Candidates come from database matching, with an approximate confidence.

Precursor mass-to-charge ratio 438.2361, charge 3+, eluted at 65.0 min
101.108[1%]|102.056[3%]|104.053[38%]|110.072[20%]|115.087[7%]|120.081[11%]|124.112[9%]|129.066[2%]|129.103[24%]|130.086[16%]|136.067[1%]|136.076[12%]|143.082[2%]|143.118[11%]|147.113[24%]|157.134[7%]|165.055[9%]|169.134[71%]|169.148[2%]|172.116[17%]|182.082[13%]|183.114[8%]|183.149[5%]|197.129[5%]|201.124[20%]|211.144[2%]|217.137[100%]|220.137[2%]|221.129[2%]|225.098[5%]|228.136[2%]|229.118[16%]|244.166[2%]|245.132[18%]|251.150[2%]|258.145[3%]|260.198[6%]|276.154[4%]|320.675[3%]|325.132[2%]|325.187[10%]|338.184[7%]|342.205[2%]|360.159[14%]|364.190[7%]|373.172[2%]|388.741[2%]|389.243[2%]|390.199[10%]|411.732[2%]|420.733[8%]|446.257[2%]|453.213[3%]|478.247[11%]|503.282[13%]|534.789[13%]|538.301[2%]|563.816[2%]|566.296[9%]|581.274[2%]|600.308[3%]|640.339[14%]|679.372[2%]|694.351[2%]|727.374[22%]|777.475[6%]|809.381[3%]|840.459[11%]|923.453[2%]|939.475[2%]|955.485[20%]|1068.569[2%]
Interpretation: IMLDLSHLNEK, probability 0.99
Modified residues: none; Precursor mass error: +0.6 ppm; Explained intensity: 65%; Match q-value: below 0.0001; Protein match: Dipeptidase AC, Metallo peptidase, MEROPS family M19 (Pden_1304, A1B1L5); Residues: 198-208; Species: Paracoccus denitrificans; Order taken from the database: none
Fragment annotation:
| m/z | ion |
|---|---|
| 101.11 | Imm-K |
| 102.06 | Imm-E |
| 104.05 | Imm-M |
| 110.07 | Imm-H |
| 129.10 | y1-H2O |
| 130.09 | y1-NH3 |
| 147.11 | y1 |
| 183.11 | LS-H2O internal |
| 201.12 | LS internal |
| 217.14 | a2 |
| 225.10 | SH internal |
| 228.14 | LN internal |
| 229.12 | LD internal |
| 245.13 | b2 |
| 251.15 | HL internal |
| 258.15 | y2-H2O |
| 276.15 | y2 |
| 320.68 | y5++ |
| 338.18 | LSH internal |
| 342.21 | LDL internal |
| 360.16 | MLD internal |
| 364.19 | y6++ |
| 373.17 | y3-NH3 |
| 390.20 | y3 |
| 411.73 | y7-H2O++ |
| 420.73 | y7++ |
| 478.25 | y8++ |
| 503.28 | y4 |
| 534.79 | y9++ |
| 600.31 | y10++ |
| 640.34 | y5 |
| 727.37 | y6 |
| 840.46 | y7 |
| 955.49 | y8 |
| 1068.57 | y9 |

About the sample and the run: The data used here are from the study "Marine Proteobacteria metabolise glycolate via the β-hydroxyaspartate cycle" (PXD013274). In terms of species, the sample is from Paracoccus denitrificans PD1222. Recorded for this sample: strain: PD1222; material: cells; time: mid-exponential phase; extract: SDS lysate, tryptic peptides (SP3). Proteolysis: trypsin. Which instrument? Q Exactive.